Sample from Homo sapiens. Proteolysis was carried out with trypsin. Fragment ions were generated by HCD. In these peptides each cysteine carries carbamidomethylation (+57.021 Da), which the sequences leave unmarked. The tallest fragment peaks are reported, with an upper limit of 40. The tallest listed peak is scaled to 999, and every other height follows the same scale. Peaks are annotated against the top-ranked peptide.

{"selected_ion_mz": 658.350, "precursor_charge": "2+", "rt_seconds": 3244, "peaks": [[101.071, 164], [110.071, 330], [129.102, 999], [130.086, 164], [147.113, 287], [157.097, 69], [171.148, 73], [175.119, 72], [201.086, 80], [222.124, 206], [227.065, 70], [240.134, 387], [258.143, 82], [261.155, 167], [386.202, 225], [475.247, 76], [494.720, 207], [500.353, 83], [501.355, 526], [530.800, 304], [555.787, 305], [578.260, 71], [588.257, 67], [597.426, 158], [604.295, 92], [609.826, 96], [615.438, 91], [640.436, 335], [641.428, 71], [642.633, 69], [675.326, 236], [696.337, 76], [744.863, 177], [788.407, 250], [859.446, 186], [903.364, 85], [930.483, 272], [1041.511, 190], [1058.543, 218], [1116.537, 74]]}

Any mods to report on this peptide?
No, none.

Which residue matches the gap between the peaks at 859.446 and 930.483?
It works out to 71.037, which fits alanine (A) (residue mass 71.037).

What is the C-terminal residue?
K, that is, lysine.

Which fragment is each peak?
y1-H2O = 129.10; b2-H2O = 240.13; y1 = 147.11; y9 = 930.48; y7 = 788.41; y6 = 675.33; b3 = 386.20; y10 = 1058.54; y10-NH3 = 1041.51; y8 = 859.45; imm Q = 101.07; y1-NH3 = 130.09; y5 = 604.30; b2 = 258.14; y4 = 475.25

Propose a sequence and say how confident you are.
EKQAALAEAQEK (strong, 90%)

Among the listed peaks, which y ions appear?
y1, y4, y5, y6, y7, y8, y9 and y10.

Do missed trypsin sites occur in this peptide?
1 in total, after K2.

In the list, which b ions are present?
b2 and b3.

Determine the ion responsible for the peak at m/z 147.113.
The ion observed at m/z 147.113 is y1. It represents the last residue (K), charge 1+.